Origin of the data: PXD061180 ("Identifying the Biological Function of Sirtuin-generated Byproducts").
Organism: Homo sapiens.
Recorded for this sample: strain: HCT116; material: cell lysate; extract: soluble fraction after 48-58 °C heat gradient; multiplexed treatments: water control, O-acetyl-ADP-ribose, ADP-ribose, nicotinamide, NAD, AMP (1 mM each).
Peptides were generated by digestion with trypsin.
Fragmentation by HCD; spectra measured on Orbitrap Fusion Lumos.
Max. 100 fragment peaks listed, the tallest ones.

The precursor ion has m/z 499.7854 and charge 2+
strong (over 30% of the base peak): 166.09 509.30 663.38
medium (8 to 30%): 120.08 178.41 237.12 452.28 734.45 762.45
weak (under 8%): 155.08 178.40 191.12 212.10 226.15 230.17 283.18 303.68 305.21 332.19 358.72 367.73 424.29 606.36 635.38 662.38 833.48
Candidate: [TMTpro]-FGPGVAF - very high, 99%
PTMs: a TMTpro tag on the N-terminus
Mass error: +0.5 ppm
Bond coverage: 6 of 6
Taxon: Homo sapiens
Neutral mass: 997.556 Da
Ions assigned: 166.09 y1, 237.12 y2, 452.28 b1, 509.30 b2, 606.36 b3, 663.38 b4, 762.45 b5, 833.48 b6, 424.29 a1, 635.38 a4, 734.45 a5, 155.08 int. GP, 212.10 int. GPG, 120.08 imm. F, 305.21 whole tag